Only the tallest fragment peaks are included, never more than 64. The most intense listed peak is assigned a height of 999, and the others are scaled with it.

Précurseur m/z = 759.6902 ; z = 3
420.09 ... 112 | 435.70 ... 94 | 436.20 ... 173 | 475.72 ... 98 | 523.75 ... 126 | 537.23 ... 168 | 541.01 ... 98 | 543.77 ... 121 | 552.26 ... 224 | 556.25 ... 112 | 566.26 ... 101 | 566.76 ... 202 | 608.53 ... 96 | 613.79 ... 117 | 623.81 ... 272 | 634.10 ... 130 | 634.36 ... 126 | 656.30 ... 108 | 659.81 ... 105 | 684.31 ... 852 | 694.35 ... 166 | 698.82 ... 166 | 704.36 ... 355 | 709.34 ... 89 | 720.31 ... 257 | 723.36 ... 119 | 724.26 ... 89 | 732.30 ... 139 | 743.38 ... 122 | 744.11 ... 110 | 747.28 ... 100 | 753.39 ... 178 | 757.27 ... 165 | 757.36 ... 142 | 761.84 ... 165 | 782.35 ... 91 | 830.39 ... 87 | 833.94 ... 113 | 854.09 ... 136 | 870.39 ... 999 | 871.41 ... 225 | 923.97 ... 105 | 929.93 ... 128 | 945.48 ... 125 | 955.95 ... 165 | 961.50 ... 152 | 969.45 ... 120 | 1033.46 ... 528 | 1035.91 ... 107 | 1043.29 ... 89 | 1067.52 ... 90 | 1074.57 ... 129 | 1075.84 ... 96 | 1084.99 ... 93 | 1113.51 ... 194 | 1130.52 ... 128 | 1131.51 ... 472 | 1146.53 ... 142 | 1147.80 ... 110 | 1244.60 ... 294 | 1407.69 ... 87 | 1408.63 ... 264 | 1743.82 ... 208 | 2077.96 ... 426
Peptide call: TVGVSHNDASYLYWFNM(+15.99)EK - 90%
Modified residues: oxidation on M17
Molecular formula: C103H145N25O32S
Monoisotopic mass: 2276.0208 Da
Matched intensity: 38%
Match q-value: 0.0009
Source protein: Cytochrome c oxidase subunit 5B (AM587_10000593, W2K8H5)
Taxon: Phytophthora nicotianae
Neutral mass: 2276.049 Da
Peak assignments: 435.70 y6++, 475.72 b10-H2O++, 537.23 y4+, 566.26 b11++, 613.79 b12-H2O++, 684.31 y5+, 698.82 y10++, 870.39 y6+, 969.45 y7-CH4SO+, 1033.46 y7+, 1113.51 b11-H2O+, 1131.51 b11+, 1146.53 y8+, 1244.60 b12+, 1407.69 b13+

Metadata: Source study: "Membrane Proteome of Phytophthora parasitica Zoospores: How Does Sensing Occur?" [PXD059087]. This one is from Phytophthora nicotianae. Sample details: material: zoospore flagella membrane fraction; time: zoospore stage; medium: V8 liquid medium, then 2% water agar for 7 days, zoospores released in water; extract: membrane-enriched (Mem-PER), SDS-PAGE gel band in-gel tryptic digest. The peptides result from digestion with trypsin. The spectra were recorded on timsTOF Pro.